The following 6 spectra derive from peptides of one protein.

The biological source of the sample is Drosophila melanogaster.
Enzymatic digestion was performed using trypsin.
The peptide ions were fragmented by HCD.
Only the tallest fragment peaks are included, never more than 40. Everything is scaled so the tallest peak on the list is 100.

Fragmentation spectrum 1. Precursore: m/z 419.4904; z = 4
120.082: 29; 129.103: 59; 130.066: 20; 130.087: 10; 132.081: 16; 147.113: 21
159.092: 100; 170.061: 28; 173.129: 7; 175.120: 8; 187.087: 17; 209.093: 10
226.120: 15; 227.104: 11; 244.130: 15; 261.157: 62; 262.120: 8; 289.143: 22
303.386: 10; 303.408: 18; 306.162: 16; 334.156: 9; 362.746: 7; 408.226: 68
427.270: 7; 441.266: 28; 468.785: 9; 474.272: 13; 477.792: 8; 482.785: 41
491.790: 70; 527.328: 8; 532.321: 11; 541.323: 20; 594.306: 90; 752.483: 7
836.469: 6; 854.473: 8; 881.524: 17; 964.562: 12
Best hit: KKRPELETVWFNK
Probability: 99%
Competing matches: none
Identified fragments: 147.113 is y_1, 261.157 is y_2, 408.226 is y_3, 594.306 is y_4, 129.103 is b_2 2+, 752.483 is b_6, 881.524 is b_7, 441.266 is b_7 2+, 491.790 is b_8 2+, 541.323 is b_9 2+, 130.087 is y_1-NH3, 244.130 is y_2-NH3, 289.143 is y_4-NH3 2+, 964.562 is b_8-H2O, 482.785 is b_8-H2O 2+, 532.321 is b_9-H2O 2+, 209.093 is internal-PE-H2O, 227.104 is internal-PE, 262.120 is internal-FN, 306.162 is internal-WF-CO, 334.156 is internal-WF, 120.082 is F immonium, 159.092 is W immonium

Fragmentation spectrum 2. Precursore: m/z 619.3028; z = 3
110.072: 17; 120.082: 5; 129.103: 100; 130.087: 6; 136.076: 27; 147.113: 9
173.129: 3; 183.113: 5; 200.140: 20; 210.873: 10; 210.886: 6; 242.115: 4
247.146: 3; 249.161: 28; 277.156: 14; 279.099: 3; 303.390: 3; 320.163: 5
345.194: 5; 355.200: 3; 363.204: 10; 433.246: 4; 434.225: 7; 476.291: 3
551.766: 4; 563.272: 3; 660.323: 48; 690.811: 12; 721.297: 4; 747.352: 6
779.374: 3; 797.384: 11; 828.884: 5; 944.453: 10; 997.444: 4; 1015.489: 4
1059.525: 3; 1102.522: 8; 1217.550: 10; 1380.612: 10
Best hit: AKYLYDSAFHPETGEK
Probability: 99%
Competing matches: none
Identified fragments: 147.113 is y_1, 434.225 is y_4, 563.272 is y_5, 660.323 is y_6, 797.384 is y_7, 944.453 is y_8, 1015.489 is y_9, 1102.522 is y_10, 551.766 is y_10 2+, 1217.550 is y_11, 1380.612 is y_12, 690.811 is y_12 2+, 747.352 is y_13 2+, 828.884 is y_14 2+, 200.140 is b_2, 363.204 is b_3, 476.291 is b_4, 1059.525 is b_9, 129.103 is y_1-H2O, 130.087 is y_1-NH3, 779.374 is y_7-H2O, 183.113 is b_2-NH3, 345.194 is b_3-H2O, 249.161 is internal-YL-CO, 277.156 is internal-YL, 279.099 is internal-YD, 110.072 is H immonium, 120.082 is F immonium, 136.076 is Y immonium

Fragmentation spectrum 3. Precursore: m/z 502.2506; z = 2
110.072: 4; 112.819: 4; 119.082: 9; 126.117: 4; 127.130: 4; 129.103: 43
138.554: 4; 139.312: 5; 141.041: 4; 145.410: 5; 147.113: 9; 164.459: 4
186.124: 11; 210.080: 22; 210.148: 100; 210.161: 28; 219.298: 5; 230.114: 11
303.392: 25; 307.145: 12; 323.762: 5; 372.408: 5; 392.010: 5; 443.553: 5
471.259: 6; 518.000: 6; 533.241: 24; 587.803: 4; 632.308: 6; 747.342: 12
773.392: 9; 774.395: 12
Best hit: AGKDVPEC[Carbamidomethyl]K
Probability: 99%
Competing matches: none
Identified fragments: 147.113 is y_1, 307.145 is y_2, 533.241 is y_4, 632.308 is y_5, 747.342 is y_6, 471.259 is b_5, 129.103 is y_1-H2O

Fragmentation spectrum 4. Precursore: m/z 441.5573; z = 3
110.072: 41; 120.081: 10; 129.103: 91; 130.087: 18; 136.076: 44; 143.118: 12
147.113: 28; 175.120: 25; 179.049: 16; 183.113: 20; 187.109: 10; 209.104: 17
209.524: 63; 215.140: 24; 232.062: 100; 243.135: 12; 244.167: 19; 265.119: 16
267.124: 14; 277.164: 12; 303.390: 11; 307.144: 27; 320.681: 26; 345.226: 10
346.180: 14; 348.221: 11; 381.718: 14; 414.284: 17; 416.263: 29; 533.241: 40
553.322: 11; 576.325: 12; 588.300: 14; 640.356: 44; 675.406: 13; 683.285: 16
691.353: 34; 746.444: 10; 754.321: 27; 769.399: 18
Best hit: YRAGKDVPEC[Carbamidomethyl]K
Probability: 99%
Competing matches: none
Identified fragments: 147.113 is y_1, 307.144 is y_2, 533.241 is y_4, 267.124 is y_4 2+, 576.325 is b_5, 691.353 is b_6, 346.180 is b_6 2+, 129.103 is y_1-H2O, 130.087 is y_1-NH3, 136.076 is Y immonium

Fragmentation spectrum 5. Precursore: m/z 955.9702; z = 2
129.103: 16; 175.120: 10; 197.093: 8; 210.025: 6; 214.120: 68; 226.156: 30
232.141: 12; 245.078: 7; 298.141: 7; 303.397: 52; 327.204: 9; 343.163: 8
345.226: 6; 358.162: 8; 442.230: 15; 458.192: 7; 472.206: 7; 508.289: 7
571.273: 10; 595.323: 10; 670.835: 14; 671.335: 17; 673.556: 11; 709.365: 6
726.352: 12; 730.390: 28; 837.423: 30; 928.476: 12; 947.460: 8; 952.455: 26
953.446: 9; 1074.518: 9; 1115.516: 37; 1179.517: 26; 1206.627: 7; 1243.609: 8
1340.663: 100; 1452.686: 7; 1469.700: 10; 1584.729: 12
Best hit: VNIDEPKYDQNSYLGR
Probability: 99%
Competing matches: none
Identified fragments: 175.120 is y_1, 232.141 is y_2, 345.226 is y_3, 508.289 is y_4, 595.323 is y_5, 709.365 is y_6, 837.423 is y_7, 952.455 is y_8, 1115.516 is y_9, 1243.609 is y_10, 1340.663 is y_11, 670.835 is y_11 2+, 1469.700 is y_12, 1584.729 is y_13, 214.120 is b_2, 327.204 is b_3, 442.230 is b_4, 571.273 is b_5, 1074.518 is b_9, 1452.686 is y_12-NH3, 726.352 is y_12-H2O 2+, 197.093 is b_2-NH3, 947.460 is prec-NH3 2+, 226.156 is internal-PK, 245.078 is internal-DE, 343.163 is internal-NID, 358.162 is internal-IDE, 472.206 is internal-NIDE, 671.335 is y_11 2+ M+1

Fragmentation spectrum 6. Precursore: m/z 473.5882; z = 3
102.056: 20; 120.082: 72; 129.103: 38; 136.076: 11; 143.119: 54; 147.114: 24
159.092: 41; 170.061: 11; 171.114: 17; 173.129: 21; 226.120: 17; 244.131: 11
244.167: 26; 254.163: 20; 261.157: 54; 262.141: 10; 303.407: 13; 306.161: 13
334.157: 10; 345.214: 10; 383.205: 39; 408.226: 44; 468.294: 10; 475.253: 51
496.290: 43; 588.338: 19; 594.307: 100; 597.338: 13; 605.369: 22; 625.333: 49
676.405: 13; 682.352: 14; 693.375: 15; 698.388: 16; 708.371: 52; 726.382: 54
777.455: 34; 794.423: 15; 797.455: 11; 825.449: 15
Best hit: RPELETVWFNK
Probability: 99%
Competing matches: none
Identified fragments: 147.114 is y_1, 261.157 is y_2, 408.226 is y_3, 594.307 is y_4, 693.375 is y_5, 794.423 is y_6, 254.163 is b_2, 383.205 is b_3, 496.290 is b_4, 625.333 is b_5, 726.382 is b_6, 825.449 is b_7, 129.103 is y_1-H2O, 244.131 is y_2-NH3, 708.371 is b_6-H2O, 468.294 is a_4, 597.338 is a_5, 698.388 is a_6, 797.455 is a_7, 306.161 is internal-WF-CO, 334.157 is internal-WF, 102.056 is E immonium, 120.082 is F immonium, 159.092 is W immonium

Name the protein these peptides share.
Sideroflexin-1-3 (Sfxn1-3, Q9VN13).

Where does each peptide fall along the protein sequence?
VNIDEPKYDQNSYLGR (7-22), YRAGKDVPECK (52-62), AGKDVPECK (54-62), AKYLYDSAFHPETGEK (70-85), KKRPELETVWFNK (307-319), RPELETVWFNK (309-319).

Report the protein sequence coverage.
That is 56 of 321 residues, so 17%.